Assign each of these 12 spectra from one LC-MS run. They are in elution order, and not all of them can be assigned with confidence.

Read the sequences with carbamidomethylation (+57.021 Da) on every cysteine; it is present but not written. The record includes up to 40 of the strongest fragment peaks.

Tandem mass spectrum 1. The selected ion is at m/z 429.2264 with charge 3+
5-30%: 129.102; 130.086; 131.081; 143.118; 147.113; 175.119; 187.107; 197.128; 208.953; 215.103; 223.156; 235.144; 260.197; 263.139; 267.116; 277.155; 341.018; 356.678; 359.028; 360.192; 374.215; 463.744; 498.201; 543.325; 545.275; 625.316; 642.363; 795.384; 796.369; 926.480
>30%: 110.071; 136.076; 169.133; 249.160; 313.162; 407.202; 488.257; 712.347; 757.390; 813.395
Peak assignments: {"y1+ +R": 175.119, "y3+ +QA": 374.215, "y4+ +N": 488.257, "y5+ +H": 625.316, "y5++": 313.162, "y6+ +S": 712.347, "y6++": 356.678, "y7+ +T": 813.395, "y7++": 407.202, "y8+ +I": 926.480, "y8++": 463.744, "y9++ +Y": 545.275, "b2+ +PV": 197.128, "b3+ +Y": 360.192, "y7-H2O+": 795.384, "y7-NH3+": 796.369, "a2+": 169.133, "internal-VY-CO": 235.144, "internal-YI-CO": 249.160, "internal-VY": 263.139, "internal-YI": 277.155, "immonium H": 110.071, "immonium Y": 136.076}
Match: PVYITSHNQAR
Chance of being right: 0.99
Alternative assignments: none in contention
Precursor mass error: -0.1 ppm
Source protein: UPF0297 protein GQ588_06675 (GQ588_06675, A0A857DIP1)
Protein's organism: Dehalobacter restrictus
Precursor neutral mass: 1284.657 Da
Order not fixed by the main ion series: P1-V2, Q9-A10

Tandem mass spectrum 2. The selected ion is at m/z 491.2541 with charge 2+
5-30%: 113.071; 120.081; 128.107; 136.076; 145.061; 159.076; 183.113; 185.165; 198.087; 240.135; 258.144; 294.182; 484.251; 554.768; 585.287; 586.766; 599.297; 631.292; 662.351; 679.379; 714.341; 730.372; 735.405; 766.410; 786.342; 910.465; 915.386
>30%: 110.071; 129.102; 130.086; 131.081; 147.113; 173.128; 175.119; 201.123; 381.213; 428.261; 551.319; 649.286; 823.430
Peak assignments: {"y1+ +K": 147.113, "y2+ +F": 294.182, "y3+ +S": 381.213, "y5+ +GL": 551.319, "y6+ +Q": 679.379, "y7+ +S": 766.410, "y8+ +G": 823.430, "y9+ +S": 910.465, "b2+ +AS": 159.076, "y1-H2O+": 129.102, "y1-NH3+": 130.086, "y6-NH3+": 662.351, "b3-H2O+": 198.087, "a2+": 131.081, "internal-GLS-H2O": 240.135, "internal-GLS": 258.144, "immonium F": 120.081}
Match: ASGSQGLSFK
Chance of being right: 0.99
Alternative assignments: none in contention
Precursor mass error: +1.0 ppm
Source protein: Chemotaxis protein (GQ588_03170, A0A857DFY5)
Protein's organism: Dehalobacter restrictus
Precursor neutral mass: 980.494 Da
Order not fixed by the main ion series: G6-L7

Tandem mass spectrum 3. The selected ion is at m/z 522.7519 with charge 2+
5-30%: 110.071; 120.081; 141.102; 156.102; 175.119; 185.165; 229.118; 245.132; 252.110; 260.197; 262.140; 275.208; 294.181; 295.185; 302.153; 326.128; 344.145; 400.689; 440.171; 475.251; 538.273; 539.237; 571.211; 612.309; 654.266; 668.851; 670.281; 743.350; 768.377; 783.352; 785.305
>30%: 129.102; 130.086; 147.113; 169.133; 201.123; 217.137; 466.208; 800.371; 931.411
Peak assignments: {"y1+ +K": 147.113, "y2+ +D": 262.140, "y4+ +NV": 475.251, "y5+ +H": 612.309, "y6+ +M": 743.350, "y7+ +G": 800.371, "y7++": 400.689, "y8+ +M": 931.411, "y8++": 466.208, "b2+ +IM": 245.132, "b3+ +G": 302.153, "y1-H2O+": 129.102, "y1-NH3+": 130.086, "a2+": 217.137, "internal-HN": 252.110, "internal-GMH": 326.128, "internal-GMHN": 440.171, "immonium H": 110.071}
Match: IMGMHNVDK
Chance of being right: 0.99
Alternative assignments: none in contention
Precursor mass error: +0.0 ppm
Source protein: Isocitrate dehydrogenase [NADP] (GQ588_09790, A0A857DJC6)
Protein's organism: Dehalobacter restrictus
Precursor neutral mass: 1043.489 Da
Order not fixed by the main ion series: N6-V7

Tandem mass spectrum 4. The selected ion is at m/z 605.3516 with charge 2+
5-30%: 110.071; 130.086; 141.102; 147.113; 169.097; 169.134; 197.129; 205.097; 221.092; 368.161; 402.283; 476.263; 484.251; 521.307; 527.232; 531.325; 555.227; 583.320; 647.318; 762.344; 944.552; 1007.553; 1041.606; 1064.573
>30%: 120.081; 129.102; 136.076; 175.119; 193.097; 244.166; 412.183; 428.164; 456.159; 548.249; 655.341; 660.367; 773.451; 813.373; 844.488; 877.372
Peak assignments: {"y1+ +R": 175.119, "y8+": 944.552, "y9+ +P": 1041.606, "y9++": 521.307, "b2+ +PA": 169.097, "a2+": 141.102}
Match: PAPVSTQIIQR
Chance of being right: 0.55
Alternative assignments: none in contention
Precursor neutral mass: 1208.689 Da

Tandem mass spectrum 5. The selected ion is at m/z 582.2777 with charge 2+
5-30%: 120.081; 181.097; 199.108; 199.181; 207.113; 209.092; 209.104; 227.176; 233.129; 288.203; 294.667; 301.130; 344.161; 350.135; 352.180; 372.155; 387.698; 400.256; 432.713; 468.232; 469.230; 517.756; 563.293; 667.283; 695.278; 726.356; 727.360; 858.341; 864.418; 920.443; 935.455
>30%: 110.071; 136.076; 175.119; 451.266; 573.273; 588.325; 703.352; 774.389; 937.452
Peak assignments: {"y1+ +R": 175.119, "y2+ +L": 288.203, "y3+ +Y": 451.266, "y4+ +H": 588.325, "y4++": 294.667, "y5+ +D": 703.352, "y5++": 352.180, "y6+ +A": 774.389, "y6++": 387.698, "y7+ +Y": 937.452, "y7++": 469.230, "y8++ +P": 517.756, "b2-H2O+": 209.092, "b3-H2O+": 372.155, "b6-H2O+": 695.278, "b7-H2O+": 858.341, "a2+": 199.108, "prec-H2O++": 573.273, "internal-HY": 301.130, "internal-YAD": 350.135, "immonium H": 110.071, "immonium Y": 136.076}
Match: EPYADHYLR
Chance of being right: 0.99
Alternative assignments: none in contention
Precursor mass error: +0.1 ppm
Source protein: Lysine--tRNA ligase (lysS, A0A857DGK2)
Protein's organism: Dehalobacter restrictus
Precursor neutral mass: 1162.541 Da
Order not fixed by the main ion series: none

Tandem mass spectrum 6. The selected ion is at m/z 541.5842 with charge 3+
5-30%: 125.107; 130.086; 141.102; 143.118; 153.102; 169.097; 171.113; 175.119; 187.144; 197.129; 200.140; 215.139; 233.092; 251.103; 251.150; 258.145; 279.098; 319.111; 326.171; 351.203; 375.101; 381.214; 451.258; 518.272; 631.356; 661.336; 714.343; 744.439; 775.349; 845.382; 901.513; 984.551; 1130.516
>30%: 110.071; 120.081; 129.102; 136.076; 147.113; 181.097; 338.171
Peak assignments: {"y1+ +K": 147.113, "y6+": 714.343, "y7+ +M": 845.382, "y10+ +DAV": 1130.516, "b2+ +YD": 279.098, "y1-H2O+": 129.102, "y1-NH3+": 130.086, "y2-H2O+": 258.145, "a2+": 251.103, "immonium H": 110.071, "immonium Y": 136.076}
Match: YDTIDAVMAHETEK
Chance of being right: 0.90
Alternative assignments: none in contention
Precursor mass error: +0.9 ppm
Source protein: Glycine--tRNA ligase beta subunit (glyS, A0A857DGK3)
Protein's organism: Dehalobacter restrictus
Precursor neutral mass: 1621.731 Da
Order not fixed by the main ion series: Y1-D2, T3-I4, D5-V7, A9-E13

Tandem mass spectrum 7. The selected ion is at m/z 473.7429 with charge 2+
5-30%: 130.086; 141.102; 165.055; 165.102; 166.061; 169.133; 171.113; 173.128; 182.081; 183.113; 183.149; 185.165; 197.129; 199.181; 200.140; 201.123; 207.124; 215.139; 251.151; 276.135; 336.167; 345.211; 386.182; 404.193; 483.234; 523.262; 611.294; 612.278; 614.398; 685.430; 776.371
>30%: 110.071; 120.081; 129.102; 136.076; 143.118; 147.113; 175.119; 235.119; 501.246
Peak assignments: {"y3+ +HTF": 404.193, "y4+ +P": 501.246, "y6+ +FQ": 776.371, "b2+ +AV": 171.113, "y3-H2O+": 386.182, "y4-H2O+": 483.234, "y5-H2O+": 611.294, "y5-NH3+": 612.278, "a2+": 143.118, "internal-PH-CO": 207.124, "internal-PH": 235.119, "internal-FQ": 276.135, "internal-PHT": 336.167, "immonium H": 110.071, "immonium F": 120.081}
Match: AVFQPHTF
Chance of being right: 0.55
Alternative assignments: none in contention
Precursor neutral mass: 945.471 Da

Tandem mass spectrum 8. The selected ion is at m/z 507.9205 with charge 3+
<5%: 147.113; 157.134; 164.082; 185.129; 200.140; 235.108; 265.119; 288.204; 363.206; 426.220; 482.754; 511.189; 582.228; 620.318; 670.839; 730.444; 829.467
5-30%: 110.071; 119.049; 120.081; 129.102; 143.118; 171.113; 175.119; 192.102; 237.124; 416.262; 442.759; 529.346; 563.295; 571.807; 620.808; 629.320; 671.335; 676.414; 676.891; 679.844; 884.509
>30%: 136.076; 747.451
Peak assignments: {"y1+ +R": 175.119, "y2+ +L": 288.204, "y3+ +Q": 416.262, "y4+ +L": 529.346, "y5+ +F": 676.414, "y6+ +A": 747.451, "y7+ +H": 884.509, "y7++": 442.759, "y10++ +GSN": 571.807, "y11++ +N(+0.98)": 629.320, "y12++ +T": 679.844, "b2+ +YT": 265.119, "y10-NH3++": 563.295, "y11-H2O++": 620.318, "y11-NH3++": 620.808, "y12-H2O++": 670.839, "y12-NH3++": 671.335, "a2+": 237.124, "immonium H": 110.071, "immonium F": 120.081, "immonium Y": 136.076}
Match: YTN(+0.98)GSNHAFLQLR
Chance of being right: 0.90
Alternative assignments: none in contention
Precursor mass error: +1.6 ppm
Source protein: N-acetyl-gamma-glutamyl-phosphate reductase (argC, A0A857DG37)
Protein's organism: Dehalobacter restrictus
Precursor neutral mass: 1520.740 Da
Order not fixed by the main ion series: G4-N6

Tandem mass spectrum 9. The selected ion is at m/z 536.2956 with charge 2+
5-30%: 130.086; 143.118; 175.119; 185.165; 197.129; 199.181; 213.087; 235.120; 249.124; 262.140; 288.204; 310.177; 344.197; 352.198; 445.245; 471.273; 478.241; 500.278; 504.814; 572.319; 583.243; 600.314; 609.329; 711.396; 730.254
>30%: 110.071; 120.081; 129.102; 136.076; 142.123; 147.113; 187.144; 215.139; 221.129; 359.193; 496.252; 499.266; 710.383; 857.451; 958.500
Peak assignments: {"y1+ +K": 147.113, "y2+ +D": 262.140, "y3+ +P": 359.193, "y4+ +H": 496.252, "y6+ +TI": 710.383, "y7+ +F": 857.451, "y8+ +T": 958.500, "b2+ +IT": 215.139, "y1-H2O+": 129.102, "y1-NH3+": 130.086, "y4-H2O+": 478.241, "b2-H2O+": 197.129, "b3-H2O+": 344.197, "b4-H2O+": 445.245, "a2+": 187.144, "internal-PD": 213.087, "internal-TF-CO": 221.129, "internal-HP": 235.120, "internal-TF": 249.124, "internal-TIH": 352.198, "internal-FTIH": 499.266, "immonium H": 110.071, "immonium F": 120.081}
Match: ITFTIHPDK
Chance of being right: 0.99
Alternative assignments: none in contention
Precursor mass error: +0.6 ppm
Source protein: Polyribonucleotide nucleotidyltransferase (pnp, A0A857DHG3)
Protein's organism: Dehalobacter restrictus
Precursor neutral mass: 1070.577 Da
Order not fixed by the main ion series: T4-I5

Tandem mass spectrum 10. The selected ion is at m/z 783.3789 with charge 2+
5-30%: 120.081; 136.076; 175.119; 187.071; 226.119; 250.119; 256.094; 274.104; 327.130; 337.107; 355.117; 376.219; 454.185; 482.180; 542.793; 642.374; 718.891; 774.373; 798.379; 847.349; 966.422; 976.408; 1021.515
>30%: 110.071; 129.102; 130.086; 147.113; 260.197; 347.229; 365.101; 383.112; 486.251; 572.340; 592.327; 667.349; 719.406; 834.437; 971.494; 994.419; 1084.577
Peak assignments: {"y1+ +K": 147.113, "y3+ +TQ": 376.219, "y8+": 1021.515, "b2+ +AD": 187.071, "b3+ +S": 274.104, "y1-H2O+": 129.102, "y1-NH3+": 130.086, "b3-H2O+": 256.094, "b4-H2O+": 327.130}
Match: ADSAAQCIQMLTQK as its M+1 isotope
Chance of being right: 0.80
Alternative assignments: none in contention
Precursor neutral mass: 1564.743 Da (M+1 peak)

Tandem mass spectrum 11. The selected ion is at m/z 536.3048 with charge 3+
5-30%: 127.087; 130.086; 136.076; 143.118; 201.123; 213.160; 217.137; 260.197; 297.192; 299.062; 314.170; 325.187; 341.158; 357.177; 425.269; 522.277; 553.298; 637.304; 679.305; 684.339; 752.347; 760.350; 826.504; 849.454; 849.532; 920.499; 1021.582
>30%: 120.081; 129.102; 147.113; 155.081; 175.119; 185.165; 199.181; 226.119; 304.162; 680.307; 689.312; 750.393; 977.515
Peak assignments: {"y1+ +R": 175.119, "y7+": 849.532, "y7++": 425.269, "y9+ +GD": 1021.582, "b2+ +VI": 213.160, "a2+": 185.165}
Match: VIEMIGDPLTHIIR
Chance of being right: 0.65
Alternative assignments: none in contention
Precursor neutral mass: 1605.893 Da

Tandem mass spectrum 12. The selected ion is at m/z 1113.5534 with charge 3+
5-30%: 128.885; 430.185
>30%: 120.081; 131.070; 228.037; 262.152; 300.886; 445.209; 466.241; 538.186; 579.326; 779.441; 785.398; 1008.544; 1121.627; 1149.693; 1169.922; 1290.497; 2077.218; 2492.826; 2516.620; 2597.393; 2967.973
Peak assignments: {"y2+ +SR": 262.152, "y4+ +GF": 466.241, "y5+ +L": 579.326, "y7+ +TV": 779.441, "y9+ +TQ": 1008.544, "y10+ +L": 1121.627, "b8+": 785.398, "internal-PFAE": 445.209, "immonium F": 120.081}
Match: AALTADEIAPFAEFFSFGTNDLTQTVLGFSR as its M+2 isotope
Chance of being right: 0.60
Alternative assignments: none in contention
Precursor neutral mass: 3337.638 Da (M+2 peak)

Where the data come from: Biological source: Dehalobacter restrictus. Enzyme used for proteolysis: trypsin. Instrument: Orbitrap Exploris 480; fragmentation: HCD.